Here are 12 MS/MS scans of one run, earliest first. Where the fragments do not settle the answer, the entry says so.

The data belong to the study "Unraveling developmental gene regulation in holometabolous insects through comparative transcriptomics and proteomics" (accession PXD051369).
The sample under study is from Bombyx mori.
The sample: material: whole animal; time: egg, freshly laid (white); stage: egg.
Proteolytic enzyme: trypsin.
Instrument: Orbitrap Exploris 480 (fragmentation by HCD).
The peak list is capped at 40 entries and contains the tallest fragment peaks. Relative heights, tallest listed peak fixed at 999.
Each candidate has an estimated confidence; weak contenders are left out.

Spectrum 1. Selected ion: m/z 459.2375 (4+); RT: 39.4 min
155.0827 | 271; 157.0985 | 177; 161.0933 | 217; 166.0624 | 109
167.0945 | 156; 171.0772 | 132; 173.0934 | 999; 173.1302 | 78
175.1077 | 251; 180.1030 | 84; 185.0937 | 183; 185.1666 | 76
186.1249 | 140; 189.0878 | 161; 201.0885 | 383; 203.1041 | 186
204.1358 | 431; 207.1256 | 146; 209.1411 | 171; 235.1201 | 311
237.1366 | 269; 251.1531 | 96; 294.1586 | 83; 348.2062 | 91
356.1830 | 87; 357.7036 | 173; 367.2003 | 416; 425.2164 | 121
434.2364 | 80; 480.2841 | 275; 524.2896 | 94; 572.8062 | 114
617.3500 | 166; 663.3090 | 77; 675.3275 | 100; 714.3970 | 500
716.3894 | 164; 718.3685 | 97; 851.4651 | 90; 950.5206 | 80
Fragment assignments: no ion series assigned
Sequence: no peptide assigned
Neutral mass: 1832.921 Da

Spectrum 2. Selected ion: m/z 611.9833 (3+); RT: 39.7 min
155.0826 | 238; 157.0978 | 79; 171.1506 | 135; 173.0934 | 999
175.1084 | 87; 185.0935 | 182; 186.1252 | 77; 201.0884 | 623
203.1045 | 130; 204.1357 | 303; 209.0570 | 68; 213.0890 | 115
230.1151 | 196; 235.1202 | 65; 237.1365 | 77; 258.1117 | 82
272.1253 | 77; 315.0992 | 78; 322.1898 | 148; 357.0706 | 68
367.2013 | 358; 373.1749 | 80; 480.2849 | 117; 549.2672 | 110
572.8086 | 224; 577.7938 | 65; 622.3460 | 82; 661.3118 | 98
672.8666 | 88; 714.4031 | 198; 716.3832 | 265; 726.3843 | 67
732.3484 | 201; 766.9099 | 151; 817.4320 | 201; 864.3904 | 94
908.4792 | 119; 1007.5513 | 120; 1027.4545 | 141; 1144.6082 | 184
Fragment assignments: y2 204.1357 | y3 367.2013 | y4 480.2849 | y6 714.4031 | y7 908.4792 | y8 1007.5513 | y9 1144.6082 | y9²⁺ 572.8086 | y10²⁺ 622.3460 | y11²⁺ 672.8666 | y12²⁺ 716.3832 | y13²⁺ 766.9099 | y14²⁺ 817.4320 | b2 201.0884 | y2-H2O 186.1252 | a2 173.0934 | internal-TT-CO 175.1084 | internal-TT-H2O 185.0935 | internal-TT 203.1045 | internal-PH 235.1202 | internal-VH 237.1365
Sequence: AETTSTVHVH(cam)PHLYGK (prob. 0.90)
Neutral mass: 1832.928 Da
Order not shown by the fragments: A1-E2, P11-H12, G15-K16

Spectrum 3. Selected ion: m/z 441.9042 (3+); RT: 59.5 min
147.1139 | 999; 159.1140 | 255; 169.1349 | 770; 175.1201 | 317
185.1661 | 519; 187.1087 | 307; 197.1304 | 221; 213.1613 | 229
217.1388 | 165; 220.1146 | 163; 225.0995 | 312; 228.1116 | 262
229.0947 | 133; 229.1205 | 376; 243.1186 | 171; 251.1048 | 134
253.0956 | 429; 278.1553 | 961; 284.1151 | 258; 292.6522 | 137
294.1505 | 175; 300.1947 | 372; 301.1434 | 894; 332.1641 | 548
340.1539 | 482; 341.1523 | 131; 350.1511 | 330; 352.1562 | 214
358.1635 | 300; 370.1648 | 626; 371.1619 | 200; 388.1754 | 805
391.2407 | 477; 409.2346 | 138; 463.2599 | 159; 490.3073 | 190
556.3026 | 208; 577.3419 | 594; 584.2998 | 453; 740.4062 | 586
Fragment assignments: y1 147.1139 | y2 278.1553 | y3 391.2407 | y4 490.3073 | y5 577.3419 | y6 740.4062 | b2 301.1434 | b3 388.1754 | b4²⁺ 243.1186 | b5 584.2998 | b5²⁺ 292.6522 | b3-H2O 370.1648 | a5 556.3026 | internal-SV-CO 159.1140 | internal-PV-CO 169.1349 | internal-VI-CO 185.1661 | internal-SV 187.1087 | internal-PV 197.1304 | internal-VI 213.1613 | internal-HS 225.0995 | internal-YS 251.1048 | internal-SVI 300.1947 | internal-YSVI 463.2599
Sequence: (+26)-HHSPVYSVIMK (prob. 0.85); anything else (prob. 0.15)
Protein match: Egg-specific protein (693022, Q17219)
Taxon: Bombyx mori
Neutral mass: 1322.691 Da
Order not shown by the fragments: H1-H2

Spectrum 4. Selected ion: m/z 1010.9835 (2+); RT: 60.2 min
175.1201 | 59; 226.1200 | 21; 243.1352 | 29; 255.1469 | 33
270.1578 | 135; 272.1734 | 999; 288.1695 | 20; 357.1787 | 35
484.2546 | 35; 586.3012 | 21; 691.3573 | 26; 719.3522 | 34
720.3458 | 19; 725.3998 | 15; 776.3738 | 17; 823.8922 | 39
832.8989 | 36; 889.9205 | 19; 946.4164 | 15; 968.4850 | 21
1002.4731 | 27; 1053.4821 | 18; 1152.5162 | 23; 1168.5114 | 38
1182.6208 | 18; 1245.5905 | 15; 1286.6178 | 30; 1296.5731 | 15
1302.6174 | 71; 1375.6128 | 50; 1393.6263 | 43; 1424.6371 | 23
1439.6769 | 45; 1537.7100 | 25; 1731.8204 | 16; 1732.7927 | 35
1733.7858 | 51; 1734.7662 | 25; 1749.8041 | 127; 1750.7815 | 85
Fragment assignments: no ion series assigned
Sequence: unidentified
Neutral mass: 2019.952 Da

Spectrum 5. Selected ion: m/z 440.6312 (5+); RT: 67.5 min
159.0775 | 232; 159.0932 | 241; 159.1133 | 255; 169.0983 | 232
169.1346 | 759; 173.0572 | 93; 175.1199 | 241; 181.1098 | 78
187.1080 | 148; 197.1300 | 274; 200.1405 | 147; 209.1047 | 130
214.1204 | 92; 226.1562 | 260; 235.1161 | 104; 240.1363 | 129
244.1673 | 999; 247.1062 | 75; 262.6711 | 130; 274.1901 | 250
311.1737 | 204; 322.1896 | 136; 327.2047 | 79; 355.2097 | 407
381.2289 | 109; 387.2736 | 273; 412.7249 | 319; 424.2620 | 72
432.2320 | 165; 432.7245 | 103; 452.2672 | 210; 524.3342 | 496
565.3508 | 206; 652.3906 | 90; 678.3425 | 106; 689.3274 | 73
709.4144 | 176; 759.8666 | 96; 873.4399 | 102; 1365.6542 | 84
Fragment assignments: y2 244.1673 | y3 381.2289 | y4 452.2672 | y5 565.3508 | y11²⁺ 678.3425 | y12²⁺ 759.8666 | y14²⁺ 873.4399 | b2 187.1080 | b12²⁺ 689.3274 | y2-H2O 226.1562 | b2-H2O 169.0983 | b3-H2O 240.1363 | a2 159.1133 | internal-PVN 311.1737 | internal-LAH 322.1896 | internal-VNL 327.2047 | internal-PVNL 424.2620 | imm(W) 159.0932
Sequence: VSAPVNLYHSH(cam)DAWLAHPK (prob. 0.35); VSAPVNLYH(cam)SHDAWLAHPK (prob. 0.35); VSAPVNLYHSHD(cam)AWLAHPK (prob. 0.05); anything else (prob. 0.25)
Neutral mass: 2198.120 Da

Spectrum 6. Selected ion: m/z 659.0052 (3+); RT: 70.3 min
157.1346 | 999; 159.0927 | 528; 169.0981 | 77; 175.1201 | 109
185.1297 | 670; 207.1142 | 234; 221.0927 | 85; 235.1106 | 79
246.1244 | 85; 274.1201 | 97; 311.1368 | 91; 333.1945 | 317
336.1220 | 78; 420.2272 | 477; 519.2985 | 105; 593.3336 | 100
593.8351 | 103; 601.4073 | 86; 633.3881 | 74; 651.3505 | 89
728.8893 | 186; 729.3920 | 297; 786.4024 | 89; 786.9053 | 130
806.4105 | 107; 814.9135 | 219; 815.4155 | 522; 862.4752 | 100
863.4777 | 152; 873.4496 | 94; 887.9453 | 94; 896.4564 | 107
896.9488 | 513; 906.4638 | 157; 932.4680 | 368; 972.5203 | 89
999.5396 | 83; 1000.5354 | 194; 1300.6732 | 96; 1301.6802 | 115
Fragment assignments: y2 333.1945 | y3 420.2272 | y4 519.2985 | y7 862.4752 | y8 999.5396 | b2 185.1297 | a2 157.1346 | internal-AY-CO 207.1142 | internal-YG 221.0927 | internal-AY 235.1106 | internal-SW-CO 246.1244 | internal-SW 274.1201 | internal-YGD 336.1220 | imm(W) 159.0927
Sequence: IAYGDGVDK(cam)HTELVSWK (prob. 0.30); anything else (prob. 0.70)
Neutral mass: 1973.994 Da

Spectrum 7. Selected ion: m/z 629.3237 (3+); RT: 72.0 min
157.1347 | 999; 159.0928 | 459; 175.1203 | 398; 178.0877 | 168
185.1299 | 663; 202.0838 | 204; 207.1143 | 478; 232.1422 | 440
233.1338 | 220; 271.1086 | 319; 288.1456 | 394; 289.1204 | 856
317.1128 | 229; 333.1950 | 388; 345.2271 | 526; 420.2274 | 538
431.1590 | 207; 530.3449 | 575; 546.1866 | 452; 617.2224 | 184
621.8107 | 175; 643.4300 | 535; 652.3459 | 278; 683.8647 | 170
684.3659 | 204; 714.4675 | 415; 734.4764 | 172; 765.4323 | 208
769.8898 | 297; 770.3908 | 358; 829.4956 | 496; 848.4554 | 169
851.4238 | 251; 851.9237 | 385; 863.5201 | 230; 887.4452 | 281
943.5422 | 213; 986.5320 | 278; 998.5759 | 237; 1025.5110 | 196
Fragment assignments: y2 333.1950 | y3 420.2274 | y7 848.4554 | y12²⁺ 683.8647 | y14²⁺ 769.8898 | y15²⁺ 851.4238 | b2 185.1299 | a2 157.1347 | imm(W) 159.0928 | y12²⁺ iso1 684.3659 | y14²⁺ iso1 770.3908 | y15²⁺ iso1 851.9237
Sequence: IAYGDGVD(-h2o)KHTDLVSWK (prob. 0.30); anything else (prob. 0.70)
Neutral mass: 1884.949 Da

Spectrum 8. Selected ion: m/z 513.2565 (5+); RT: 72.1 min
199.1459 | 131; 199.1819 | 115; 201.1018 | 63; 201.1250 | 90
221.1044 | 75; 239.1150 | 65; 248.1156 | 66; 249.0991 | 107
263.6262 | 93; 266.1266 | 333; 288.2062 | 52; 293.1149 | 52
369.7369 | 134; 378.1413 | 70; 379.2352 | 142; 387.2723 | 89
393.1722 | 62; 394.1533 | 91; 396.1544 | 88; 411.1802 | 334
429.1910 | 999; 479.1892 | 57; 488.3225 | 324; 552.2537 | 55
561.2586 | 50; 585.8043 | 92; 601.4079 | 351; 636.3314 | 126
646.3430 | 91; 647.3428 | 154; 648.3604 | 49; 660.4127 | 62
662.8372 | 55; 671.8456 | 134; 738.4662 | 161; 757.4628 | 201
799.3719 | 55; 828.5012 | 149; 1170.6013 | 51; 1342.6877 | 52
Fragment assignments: y2 288.2062 | y3 387.2723 | y4 488.3225 | y5 601.4079 | y6 738.4662 | y6²⁺ 369.7369 | y10 1170.6013 | y10²⁺ 585.8043 | y11²⁺ 636.3314 | y12 1342.6877 | y12²⁺ 671.8456 | b2 266.1266 | b3 429.1910 | b4²⁺ 263.6262 | b9²⁺ 561.2586 | y12-H2O²⁺ 662.8372 | b2-H2O 248.1156 | b2-NH3 249.0991 | b3-H2O 411.1802 | b9-H2O²⁺ 552.2537 | internal-TV 201.1250 | internal-HT-H2O 221.1044 | internal-HT 239.1150 | internal-EEH-H2O 378.1413 | internal-EEH 396.1544
Sequence: HQYPVEEHTVATD(-h2o)DGYHLTVLR (prob. 0.45); HQYPVEEHTVATDD(-h2o)GYHLTVLR (prob. 0.40); anything else (prob. 0.15)
Protein match: Egg-specific protein (693022, Q17219)
Taxon: Bombyx mori
Neutral mass: 2561.246 Da

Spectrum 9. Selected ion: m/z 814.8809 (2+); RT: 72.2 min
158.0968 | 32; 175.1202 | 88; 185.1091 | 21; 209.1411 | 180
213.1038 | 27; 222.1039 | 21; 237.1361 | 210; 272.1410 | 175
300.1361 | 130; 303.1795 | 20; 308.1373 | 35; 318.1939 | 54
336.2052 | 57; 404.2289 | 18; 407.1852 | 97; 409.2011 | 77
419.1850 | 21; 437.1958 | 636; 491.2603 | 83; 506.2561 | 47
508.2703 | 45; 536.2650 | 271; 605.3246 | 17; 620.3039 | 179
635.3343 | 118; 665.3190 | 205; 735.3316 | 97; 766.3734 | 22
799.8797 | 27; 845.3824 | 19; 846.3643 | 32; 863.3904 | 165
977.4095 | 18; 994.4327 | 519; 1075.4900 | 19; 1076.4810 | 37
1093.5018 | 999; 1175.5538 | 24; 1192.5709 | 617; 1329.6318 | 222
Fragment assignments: y1 175.1202 | y2 303.1795 | y3 404.2289 | y4 491.2603 | y5 620.3039 | y6 735.3316 | y7 863.3904 | y8 994.4327 | y9 1093.5018 | y10 1192.5709 | y11 1329.6318 | y11²⁺ 665.3190 | b2 300.1361 | b3 437.1958 | b4 536.2650 | b5 635.3343 | b6 766.3734 | y7-H2O 845.3824 | y7-NH3 846.3643 | y8-NH3 977.4095 | y9-H2O 1075.4900 | y9-NH3 1076.4810 | y10-NH3 1175.5538 | b3-H2O 419.1850 | a2 272.1410 | a3 409.2011 | a4 508.2703 | internal-HV-CO 209.1411 | internal-HV 237.1361 | internal-HVV 336.2052
Sequence: (+26)-SWHVVMQDESTQR (prob. 0.85); anything else (prob. 0.15)
Neutral mass: 1627.747 Da
Order not shown by the fragments: S1-W2

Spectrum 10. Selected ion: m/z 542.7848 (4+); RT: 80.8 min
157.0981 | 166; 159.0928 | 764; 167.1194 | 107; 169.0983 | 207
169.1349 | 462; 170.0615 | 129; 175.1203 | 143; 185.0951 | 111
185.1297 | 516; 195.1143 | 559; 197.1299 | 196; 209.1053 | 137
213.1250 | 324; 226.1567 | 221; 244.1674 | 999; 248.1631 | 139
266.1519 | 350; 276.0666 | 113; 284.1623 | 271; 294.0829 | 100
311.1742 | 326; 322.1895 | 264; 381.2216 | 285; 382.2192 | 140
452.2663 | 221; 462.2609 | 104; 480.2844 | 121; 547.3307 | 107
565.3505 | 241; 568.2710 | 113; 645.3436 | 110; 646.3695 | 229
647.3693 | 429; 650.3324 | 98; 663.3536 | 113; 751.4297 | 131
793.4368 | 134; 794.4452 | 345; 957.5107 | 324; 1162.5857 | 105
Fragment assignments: y2 244.1674 | y4 452.2663 | y5 565.3505 | y6 751.4297 | b2 213.1250 | b3 284.1623 | b5 480.2844 | y2-H2O 226.1567 | b2-H2O 195.1143 | b3-H2O 266.1519 | a2 185.1297 | internal-AP 169.0983 | internal-PV-CO 169.1349 | internal-PV 197.1299 | internal-AH 209.1053 | internal-PVN 311.1742 | internal-LAH 322.1895 | imm(W) 159.0928
Sequence: (+26)-VSAPVNLYHSHDAWLAHPK (prob. 0.40); anything else (prob. 0.60)
Neutral mass: 2167.110 Da

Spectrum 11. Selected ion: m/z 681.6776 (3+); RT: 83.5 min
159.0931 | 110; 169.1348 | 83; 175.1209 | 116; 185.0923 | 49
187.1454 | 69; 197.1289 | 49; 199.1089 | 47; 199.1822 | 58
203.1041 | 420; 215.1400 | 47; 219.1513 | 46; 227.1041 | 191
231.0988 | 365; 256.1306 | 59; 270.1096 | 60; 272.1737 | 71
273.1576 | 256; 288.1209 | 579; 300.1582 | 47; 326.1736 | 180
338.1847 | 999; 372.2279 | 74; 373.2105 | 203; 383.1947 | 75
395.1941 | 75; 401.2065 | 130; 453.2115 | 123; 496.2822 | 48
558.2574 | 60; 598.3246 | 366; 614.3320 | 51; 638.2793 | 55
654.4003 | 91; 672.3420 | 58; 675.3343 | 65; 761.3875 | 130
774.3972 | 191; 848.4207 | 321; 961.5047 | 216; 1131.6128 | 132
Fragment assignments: y6 614.3320 | b6 675.3343 | b7 774.3972 | y3-NH3 338.1847 | imm(W) 159.0931
Sequence: VAYHFGVPVGAEW(ox)TGTAHK (prob. 0.25); VAYHFGVP(ox)VGAEWTGTAHK (prob. 0.05); anything else (prob. 0.70)
Neutral mass: 2042.011 Da

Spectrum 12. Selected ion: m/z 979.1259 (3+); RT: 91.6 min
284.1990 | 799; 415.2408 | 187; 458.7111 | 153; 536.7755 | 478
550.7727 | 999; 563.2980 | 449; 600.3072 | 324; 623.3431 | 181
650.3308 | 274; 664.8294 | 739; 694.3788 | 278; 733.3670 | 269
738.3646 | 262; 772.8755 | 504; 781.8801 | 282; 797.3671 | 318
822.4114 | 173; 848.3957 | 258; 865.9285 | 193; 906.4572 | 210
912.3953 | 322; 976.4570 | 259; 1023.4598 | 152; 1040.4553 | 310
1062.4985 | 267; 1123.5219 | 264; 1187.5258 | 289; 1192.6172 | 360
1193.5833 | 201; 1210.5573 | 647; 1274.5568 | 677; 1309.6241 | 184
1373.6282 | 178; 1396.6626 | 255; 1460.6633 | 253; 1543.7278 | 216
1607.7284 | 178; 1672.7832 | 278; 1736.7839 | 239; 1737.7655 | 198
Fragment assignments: y4 563.2980 | y5 650.3308 | y6 797.3671 | y7 912.3953 | y8 1040.4553 | y9 1187.5258 | y10 1274.5568 | y11 1373.6282 | y12 1460.6633 | y13 1607.7284 | y14 1736.7839 | b3 284.1990 | b4 415.2408 | b6 623.3431 | b7 694.3788 | b9 906.4572 | b10²⁺ 550.7727 | b11²⁺ 600.3072 | b12²⁺ 664.8294 | b13²⁺ 738.3646 | b14²⁺ 781.8801 | y6-CH4SO 733.3670 | y7-CH4SO 848.3957 | y8-CH4SO 976.4570 | y9-CH4SO 1123.5219 | y10-CH4SO 1210.5573 | y11-CH4SO 1309.6241 | y12-CH4SO 1396.6626 | y13-CH4SO 1543.7278 | y14-CH4SO 1672.7832 | b14-H2O²⁺ 772.8755 | b15-H2O²⁺ 822.4114 | b16-H2O²⁺ 865.9285
Sequence: AIVMAHAPDH(cam)VEFSVSFQDM(ox)SPQYR (prob. 0.90)
Neutral mass: 2934.356 Da
Order not shown by the fragments: A1-V3, A5-H6, P8-D9, P22-R25